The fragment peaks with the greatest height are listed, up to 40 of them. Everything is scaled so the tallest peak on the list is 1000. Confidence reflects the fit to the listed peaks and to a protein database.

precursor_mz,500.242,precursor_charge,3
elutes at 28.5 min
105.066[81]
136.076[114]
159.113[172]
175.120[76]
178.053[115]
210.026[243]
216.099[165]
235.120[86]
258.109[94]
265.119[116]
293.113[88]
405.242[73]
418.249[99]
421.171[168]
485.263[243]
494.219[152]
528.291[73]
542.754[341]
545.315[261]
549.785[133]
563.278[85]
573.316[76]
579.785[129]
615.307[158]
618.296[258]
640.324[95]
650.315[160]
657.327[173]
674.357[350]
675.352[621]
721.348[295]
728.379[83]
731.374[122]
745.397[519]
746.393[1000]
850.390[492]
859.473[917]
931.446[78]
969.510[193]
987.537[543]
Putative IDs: {"SVDLPHEASSQSGGK": "90%"}
Modified residues: none
Elemental formula: C61H99N19O25
Calculated monoisotopic mass: 1497.7059 Da
Intensity explained: 17%
Source protein: Protein ENHANCED DISEASE RESISTANCE 2 C-terminal domain-containing protein (CHLRE_17g745697v5, A0A2K3CS36)
Position in protein: 411-425
Peak labels: 563.278 y6 | 650.315 y7 | 721.348 y8 | 850.390 y9 | 542.754 y11 2+ | 159.113 a2

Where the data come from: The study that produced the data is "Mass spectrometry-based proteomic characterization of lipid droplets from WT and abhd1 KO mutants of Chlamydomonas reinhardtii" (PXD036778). Species of origin: Chlamydomonas reinhardtii. Lipid droplets were isolated from nitrogen-starved Chlamydomonas reinhardtii wild type and two abhd1 insertional knockout mutants. Label-free proteomics compares the LD protein composition between the mutants and wild type, with three replicates each. Sample conditions: material: isolated lipid droplets; treatment: nitrogen starvation; genotype: wild type. Digest: trypsin. Instrument | Q Exactive HF.